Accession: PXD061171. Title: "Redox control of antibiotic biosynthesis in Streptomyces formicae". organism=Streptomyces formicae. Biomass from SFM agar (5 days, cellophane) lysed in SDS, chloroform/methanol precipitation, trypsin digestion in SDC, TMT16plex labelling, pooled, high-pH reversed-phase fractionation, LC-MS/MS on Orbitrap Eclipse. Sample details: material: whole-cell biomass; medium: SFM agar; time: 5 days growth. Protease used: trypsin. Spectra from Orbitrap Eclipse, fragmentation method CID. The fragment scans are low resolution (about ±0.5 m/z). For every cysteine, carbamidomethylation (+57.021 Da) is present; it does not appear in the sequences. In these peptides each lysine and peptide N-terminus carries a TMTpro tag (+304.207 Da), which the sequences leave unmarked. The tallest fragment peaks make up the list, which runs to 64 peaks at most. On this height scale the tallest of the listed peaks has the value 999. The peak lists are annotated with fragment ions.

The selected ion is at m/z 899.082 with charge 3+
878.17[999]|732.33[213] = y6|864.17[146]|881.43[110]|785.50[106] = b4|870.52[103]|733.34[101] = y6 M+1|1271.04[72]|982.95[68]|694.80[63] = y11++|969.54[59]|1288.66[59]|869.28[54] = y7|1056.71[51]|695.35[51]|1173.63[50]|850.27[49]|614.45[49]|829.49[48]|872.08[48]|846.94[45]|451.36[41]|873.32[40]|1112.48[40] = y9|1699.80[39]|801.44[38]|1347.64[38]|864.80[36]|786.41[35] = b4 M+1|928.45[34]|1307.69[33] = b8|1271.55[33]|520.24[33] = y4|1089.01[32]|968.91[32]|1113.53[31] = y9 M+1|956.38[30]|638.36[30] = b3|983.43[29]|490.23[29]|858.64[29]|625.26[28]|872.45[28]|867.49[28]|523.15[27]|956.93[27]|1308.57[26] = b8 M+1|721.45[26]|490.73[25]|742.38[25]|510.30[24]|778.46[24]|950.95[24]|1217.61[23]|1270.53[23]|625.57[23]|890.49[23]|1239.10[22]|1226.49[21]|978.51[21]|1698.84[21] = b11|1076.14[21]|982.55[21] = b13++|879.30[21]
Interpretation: IYGM(+15.99)PYFDYLDQHPDTDRE
Confidence: fairly confident, 85%
Other candidates: none close
Formula: C115[13C]7H172N26[15N]2O39S
Calculated mass: 2694.2233 Da
Species: Streptomyces formicae
Stretches of unproven order: I1-G3, P5-D8, Y9-L10, P14-D15, T16-E19